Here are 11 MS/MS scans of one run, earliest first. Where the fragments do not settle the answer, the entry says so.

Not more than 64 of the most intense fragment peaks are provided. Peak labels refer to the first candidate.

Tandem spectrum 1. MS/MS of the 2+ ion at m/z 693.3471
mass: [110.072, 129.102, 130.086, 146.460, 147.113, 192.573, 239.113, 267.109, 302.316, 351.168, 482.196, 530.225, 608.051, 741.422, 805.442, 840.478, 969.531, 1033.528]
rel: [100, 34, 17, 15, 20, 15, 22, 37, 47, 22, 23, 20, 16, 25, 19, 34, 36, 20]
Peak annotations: 110.072: immonium H; 969.531: y10-CH4SO; 129.102: y1-H2O; 741.422: y8-CH4SO; 482.196: b4; 351.168: y3; 1033.528: y10; 147.113: y1; 130.086: y1-NH3
Ranking:
1. NTHEVAAAIQGM[Oxidation]K (prob. 90%)
Error: +2.0 ppm; Share of listed intensity explained: 57%; Backbone bonds with an ion: 4 of 12; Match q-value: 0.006; Measured neutral mass: 1384.680 Da; Order taken from the database: N1-H3, V5-Q10, G11-M12

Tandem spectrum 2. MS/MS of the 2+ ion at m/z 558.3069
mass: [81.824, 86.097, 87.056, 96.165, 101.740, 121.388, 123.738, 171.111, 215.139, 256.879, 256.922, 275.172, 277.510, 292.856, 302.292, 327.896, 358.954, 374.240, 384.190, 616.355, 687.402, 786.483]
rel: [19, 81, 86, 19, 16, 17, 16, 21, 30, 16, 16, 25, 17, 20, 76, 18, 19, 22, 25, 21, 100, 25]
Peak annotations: 687.402: y7; 87.056: immonium N; 86.097: immonium L/I; 275.172: y3; 786.483: y8; 374.240: y4
Ranking:
1. GSNAVALEVGAK (prob. 90%)
Error: +0.9 ppm; Share of listed intensity explained: 48%; Backbone bonds with an ion: 4 of 11; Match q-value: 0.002; Measured neutral mass: 1114.599 Da; Order taken from the database: G1-A4, A6-E8, G10-K12

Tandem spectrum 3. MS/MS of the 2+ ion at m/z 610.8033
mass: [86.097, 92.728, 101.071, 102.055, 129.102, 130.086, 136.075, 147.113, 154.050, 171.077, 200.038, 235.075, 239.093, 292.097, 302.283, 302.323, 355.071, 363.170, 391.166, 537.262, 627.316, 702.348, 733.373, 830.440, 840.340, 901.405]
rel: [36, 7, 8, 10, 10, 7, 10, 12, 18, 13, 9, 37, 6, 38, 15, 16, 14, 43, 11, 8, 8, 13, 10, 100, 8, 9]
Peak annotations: 830.440: y8; 363.170: a4; 292.097: b3; 235.075: b2; 171.077: b2-CH4SO; 147.113: y1; 391.166: b4; 102.055: immonium E; 129.102: y1-H2O; 627.316: PPVGFE internal; 537.262: y5; 130.086: y1-NH3
Ranking:
1. SM[Oxidation]GVPPVGFEGK (prob. 90%)
Error: +1.1 ppm; Share of listed intensity explained: 62%; Backbone bonds with an ion: 5 of 11; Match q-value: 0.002; Measured neutral mass: 1219.592 Da; Order taken from the database: S1-M2, P5-V7, G8-G11

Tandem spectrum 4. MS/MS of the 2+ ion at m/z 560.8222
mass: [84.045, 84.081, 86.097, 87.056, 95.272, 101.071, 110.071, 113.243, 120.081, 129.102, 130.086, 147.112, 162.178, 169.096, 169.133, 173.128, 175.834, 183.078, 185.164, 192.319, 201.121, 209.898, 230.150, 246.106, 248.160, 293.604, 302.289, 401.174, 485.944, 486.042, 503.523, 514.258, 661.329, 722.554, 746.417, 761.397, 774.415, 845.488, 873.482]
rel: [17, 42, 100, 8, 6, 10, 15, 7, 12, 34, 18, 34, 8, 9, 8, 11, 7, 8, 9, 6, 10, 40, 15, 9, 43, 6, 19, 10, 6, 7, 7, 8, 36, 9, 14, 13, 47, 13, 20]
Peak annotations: 86.097: immonium L/I; 774.415: b6; 248.160: y2; 84.081: immonium K-NH3; 661.329: b5; 129.102: y1-H2O; 147.112: y1; 873.482: b7; 130.086: y1-NH3; 84.045: immonium E-H2O; 230.150: y2-H2O; 746.417: a6; 845.488: a7; 120.081: immonium F; 173.128: VT-CO internal; 201.121: VT internal; 401.174: b3; 514.258: b4
Ranking:
1. REDLFIVTK (prob. 99%)
Error: +0.9 ppm; Share of listed intensity explained: 69%; Backbone bonds with an ion: 6 of 8; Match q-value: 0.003; Measured neutral mass: 1119.630 Da; Order taken from the database: R1-D3

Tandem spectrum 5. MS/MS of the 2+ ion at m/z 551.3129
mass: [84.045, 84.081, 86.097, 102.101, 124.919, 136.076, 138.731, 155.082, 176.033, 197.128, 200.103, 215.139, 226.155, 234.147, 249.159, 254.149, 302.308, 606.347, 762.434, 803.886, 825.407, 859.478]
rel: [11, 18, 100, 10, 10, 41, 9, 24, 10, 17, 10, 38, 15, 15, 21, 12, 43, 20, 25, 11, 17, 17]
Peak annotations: 86.097: immonium L/I; 215.139: a2; 762.434: y8; 155.082: PG internal; 606.347: y6; 84.081: immonium K-NH3; 859.478: y9; 234.147: y2; 254.149: PGV internal; 84.045: immonium E-H2O
Ranking:
1. ELPGVTALSSK (prob. 90%)
Error: +3.2 ppm; Share of listed intensity explained: 57%; Backbone bonds with an ion: 4 of 10; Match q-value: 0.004; Measured neutral mass: 1100.611 Da; Order taken from the database: E1-L2, G4-V5, T6-S9, S10-K11

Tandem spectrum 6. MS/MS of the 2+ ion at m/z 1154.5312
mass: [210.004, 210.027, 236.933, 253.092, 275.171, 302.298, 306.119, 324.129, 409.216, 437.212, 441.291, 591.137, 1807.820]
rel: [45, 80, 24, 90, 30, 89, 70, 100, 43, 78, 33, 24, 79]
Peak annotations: 324.129: b3; 253.092: b2; 437.212: b4; 306.119: b3-H2O; 409.216: a4; 275.171: y2
Ranking:
1. HDALPETAFYM[Oxidation]QGDINDVQK (prob. 60%)
2. another sequence or form (prob. 40%)
Measured neutral mass: 2307.048 Da

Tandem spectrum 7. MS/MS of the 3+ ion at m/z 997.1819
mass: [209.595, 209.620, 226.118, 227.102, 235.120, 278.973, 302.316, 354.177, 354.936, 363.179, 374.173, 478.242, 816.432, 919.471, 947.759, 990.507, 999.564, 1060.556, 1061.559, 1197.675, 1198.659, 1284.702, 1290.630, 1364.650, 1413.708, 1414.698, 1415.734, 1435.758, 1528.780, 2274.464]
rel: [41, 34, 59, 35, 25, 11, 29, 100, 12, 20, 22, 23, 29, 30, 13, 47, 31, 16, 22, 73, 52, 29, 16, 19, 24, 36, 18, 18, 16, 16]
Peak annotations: 1197.675: y11; 990.507: b9; 999.564: y9; 919.471: b8; 1284.702: y12; 1413.708: b26-NH3++; 374.173: PEF internal
Ranking:
1. SQRPIHAEAPEFVDQSPTPEILETGIK (prob. 60%)
2. another sequence or form (prob. 40%)
Measured neutral mass: 2988.524 Da

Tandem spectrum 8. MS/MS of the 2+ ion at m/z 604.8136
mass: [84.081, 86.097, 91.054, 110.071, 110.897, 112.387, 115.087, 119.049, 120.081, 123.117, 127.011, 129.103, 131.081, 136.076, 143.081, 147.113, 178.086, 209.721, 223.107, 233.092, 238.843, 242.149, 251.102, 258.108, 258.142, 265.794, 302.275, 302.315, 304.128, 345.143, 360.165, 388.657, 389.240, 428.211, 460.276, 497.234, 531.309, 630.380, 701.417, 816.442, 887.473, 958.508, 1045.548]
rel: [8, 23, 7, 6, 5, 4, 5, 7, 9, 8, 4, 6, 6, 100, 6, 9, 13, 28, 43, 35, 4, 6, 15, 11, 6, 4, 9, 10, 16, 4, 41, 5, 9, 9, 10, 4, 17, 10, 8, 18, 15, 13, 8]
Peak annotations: 136.076: immonium Y; 223.107: a2; 233.092: b2-H2O; 86.097: immonium L/I; 816.442: y8; 531.309: y5; 304.128: b3-H2O; 887.473: y9; 251.102: b2; 958.508: y10; 258.108: AAD internal; 630.380: y6; 460.276: y4; 147.113: y1; 389.240: y3; 701.417: y7; 84.081: immonium K-NH3; 1045.548: y11; 242.149: AVA internal; 129.103: y1-H2O; 143.081: AA internal; 258.142: y2-H2O; 115.087: AA-CO internal
Ranking:
1. YSAADAVAALEK (prob. 99%)
Error: +3.5 ppm; Share of listed intensity explained: 68%; Backbone bonds with an ion: 10 of 11; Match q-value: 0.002; Measured neutral mass: 1207.613 Da; Order taken from the database: L10-E11

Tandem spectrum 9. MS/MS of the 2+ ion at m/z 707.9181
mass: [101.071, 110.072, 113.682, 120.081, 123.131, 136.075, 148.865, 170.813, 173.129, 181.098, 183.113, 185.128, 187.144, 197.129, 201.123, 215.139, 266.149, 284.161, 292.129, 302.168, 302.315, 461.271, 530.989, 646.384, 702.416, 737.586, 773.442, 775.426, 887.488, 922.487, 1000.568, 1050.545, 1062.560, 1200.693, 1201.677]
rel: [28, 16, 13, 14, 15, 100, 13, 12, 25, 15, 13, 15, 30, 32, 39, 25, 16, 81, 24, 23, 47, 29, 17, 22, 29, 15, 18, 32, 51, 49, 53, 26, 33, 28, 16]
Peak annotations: 284.161: b3-H2O; 1000.568: y9; 887.488: y8; 197.129: b2-H2O; 187.144: a2; 702.416: y6; 461.271: y4; 1200.693: y11; 101.071: immonium Q; 215.139: b2; 302.168: b3; 773.442: y7
Ranking:
1. LTSLLNALQTNVK (prob. 99%)
Error: +1.8 ppm; Share of listed intensity explained: 42%; Backbone bonds with an ion: 7 of 12; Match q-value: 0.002; Measured neutral mass: 1413.822 Da; Order taken from the database: L1-T2, L8-Q9, T10-K13

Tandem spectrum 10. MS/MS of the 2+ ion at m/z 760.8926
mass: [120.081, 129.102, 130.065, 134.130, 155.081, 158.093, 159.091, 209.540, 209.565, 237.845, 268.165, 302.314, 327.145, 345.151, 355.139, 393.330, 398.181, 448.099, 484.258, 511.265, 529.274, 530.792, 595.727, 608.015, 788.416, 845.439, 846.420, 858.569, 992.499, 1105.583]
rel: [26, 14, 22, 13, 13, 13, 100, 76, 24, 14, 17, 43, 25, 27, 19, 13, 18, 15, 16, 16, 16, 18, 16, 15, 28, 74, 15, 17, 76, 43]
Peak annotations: 159.091: immonium W; 992.499: y9; 845.439: y8; 1105.583: y10; 788.416: y7; 345.151: b3; 120.081: immonium F; 327.145: b3-H2O; 398.181: b4-H2O; 511.265: b5-H2O; 529.274: b5; 129.102: y1-H2O
Ranking:
1. WGTALFGGNEEVLK (prob. 90%)
Error: +2.3 ppm; Share of listed intensity explained: 55%; Backbone bonds with an ion: 5 of 13; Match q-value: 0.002; Measured neutral mass: 1519.771 Da; Order taken from the database: W1-T3, G8-K14

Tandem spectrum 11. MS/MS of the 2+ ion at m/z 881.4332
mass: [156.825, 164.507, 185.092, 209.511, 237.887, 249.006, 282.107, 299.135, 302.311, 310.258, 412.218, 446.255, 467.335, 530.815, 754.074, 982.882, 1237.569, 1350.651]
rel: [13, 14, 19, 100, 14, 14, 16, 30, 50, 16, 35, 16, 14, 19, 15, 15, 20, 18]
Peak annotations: 412.218: b4; 299.135: b3; 1237.569: y11; 185.092: b2; 1350.651: y12; 446.255: y4; 282.107: b3-NH3
Ranking:
1. SPNIIFDDADLDEAVK (prob. 90%)
Error: +2.8 ppm; Share of listed intensity explained: 35%; Backbone bonds with an ion: 5 of 15; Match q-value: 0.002; Measured neutral mass: 1760.852 Da; Order taken from the database: S1-P2, F6-D12, E13-K16

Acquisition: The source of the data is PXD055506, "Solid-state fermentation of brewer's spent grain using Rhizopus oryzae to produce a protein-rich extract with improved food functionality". Species listed for the study: Hordeum vulgare and Rhizopus arrhizus. Sample details: treatment: solid-state fermentation with Rhizopus oryzae; material: brewer's spent grain. Protein digestion was performed with trypsin. Mass spectrometer: Q Exactive HF. Fragmentation method: HCD.